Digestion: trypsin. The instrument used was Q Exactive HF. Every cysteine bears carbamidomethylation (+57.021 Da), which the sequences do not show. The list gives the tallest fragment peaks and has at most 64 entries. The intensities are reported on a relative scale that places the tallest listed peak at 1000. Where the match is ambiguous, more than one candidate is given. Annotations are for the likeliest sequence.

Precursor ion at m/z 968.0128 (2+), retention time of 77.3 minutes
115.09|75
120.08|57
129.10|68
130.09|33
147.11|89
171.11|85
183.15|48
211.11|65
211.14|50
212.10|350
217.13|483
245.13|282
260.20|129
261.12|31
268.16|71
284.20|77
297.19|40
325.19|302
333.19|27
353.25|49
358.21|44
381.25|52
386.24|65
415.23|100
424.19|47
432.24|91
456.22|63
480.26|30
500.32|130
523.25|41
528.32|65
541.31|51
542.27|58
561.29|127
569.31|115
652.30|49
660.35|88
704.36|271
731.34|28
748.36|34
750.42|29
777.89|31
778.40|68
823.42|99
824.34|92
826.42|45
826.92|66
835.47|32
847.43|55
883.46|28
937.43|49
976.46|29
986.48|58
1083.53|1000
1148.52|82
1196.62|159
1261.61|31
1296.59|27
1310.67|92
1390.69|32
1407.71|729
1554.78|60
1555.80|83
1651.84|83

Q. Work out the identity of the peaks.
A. 147.11 [y_1]; 260.20 [y_2]; 432.24 [y_4]; 561.29 [y_5]; 660.35 [y_6]; 823.42 [y_7]; 986.48 [y_8]; 1083.53 [y_9]; 542.27 [y_9 2+]; 1196.62 [y_10]; 1310.67 [y_11]; 1407.71 [y_12]; 704.36 [y_12 2+]; 1554.78 [y_13]; 777.89 [y_13 2+]; 1651.84 [y_14]; 826.42 [y_14 2+]; 171.11 [b_2]; 284.20 [b_3]; 381.25 [b_4]; 528.32 [b_5]; 129.10 [y_1-H2O]; 130.09 [y_1-NH3]; 1390.69 [y_12-NH3]; 835.47 [b_8-NH3]; 353.25 [a_4]; 500.32 [a_5]; 183.15 [LP-CO internal]; 211.14 [LP internal]; 212.10 [PN internal]; 217.13 [PF-CO internal]; 245.13 [PF internal]; 261.12 [PY internal]; 268.16 [GLP internal]; 325.19 [PNL internal]; 358.21 [LPF internal]; 415.23 [GLPF internal]; 424.19 [PYY internal]; 456.22 [PFPN internal]; 523.25 [PYYV internal]; 569.31 [PFPNL internal]; 652.30 [PYYVE internal]; 748.36 [PNLPYY internal]; 120.08 [F immonium]; 826.92 [y_14 2+ isotope]

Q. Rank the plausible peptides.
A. LGLPFPNLPYYVEGDLK
Estimated confidence: 99%
Also possible: n/a

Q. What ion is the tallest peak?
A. The peak at m/z 1083.53 is y_9: the last 9 residues (PYYVEGDLK), charge 1+.

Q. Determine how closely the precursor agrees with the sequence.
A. Theoretical m/z 968.0168; mass error -4.1 ppm.

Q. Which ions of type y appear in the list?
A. y1, y2, y4, y5, y6, y7, y8, y9, y10, y11, y12, y13 and y14.